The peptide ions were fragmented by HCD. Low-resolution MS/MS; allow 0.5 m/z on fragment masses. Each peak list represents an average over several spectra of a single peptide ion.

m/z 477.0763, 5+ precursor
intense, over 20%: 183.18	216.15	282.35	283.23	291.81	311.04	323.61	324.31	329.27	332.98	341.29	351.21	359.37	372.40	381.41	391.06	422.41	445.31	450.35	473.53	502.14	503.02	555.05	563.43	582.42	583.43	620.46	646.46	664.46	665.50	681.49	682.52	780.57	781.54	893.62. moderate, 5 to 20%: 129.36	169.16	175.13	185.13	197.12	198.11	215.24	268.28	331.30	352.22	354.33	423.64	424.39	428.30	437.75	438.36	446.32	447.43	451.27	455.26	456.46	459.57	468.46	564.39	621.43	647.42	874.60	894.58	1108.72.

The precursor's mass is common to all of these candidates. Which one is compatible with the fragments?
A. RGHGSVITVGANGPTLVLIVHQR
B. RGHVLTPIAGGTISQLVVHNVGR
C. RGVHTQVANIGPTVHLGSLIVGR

B.

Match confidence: confident, 99%
Fragment matches:
y1: 175.13
b5²⁺: 282.35
y5²⁺: 291.81
y3: 331.30
b6²⁺: 332.98
y6²⁺: 341.29
b3: 351.21
b3 isotope: 352.22
b7²⁺: 381.41
y4-NH3: 428.30
b8²⁺: 437.75
y4: 445.31
y4 isotope: 446.32
y8²⁺: 447.43
b4: 450.35
b4 isotope: 451.27
b10²⁺: 502.14
y10²⁺: 555.05
b5: 563.43
y5: 582.42
y5 isotope: 583.43
b6-H2O or b19³⁺: 646.46
b6: 664.46
b6 isotope: 665.50
y6: 681.49
y6 isotope: 682.52
y7: 780.57
y7 isotope: 781.54
b8: 874.60
y8: 893.62
y8 isotope: 894.58
y10: 1108.72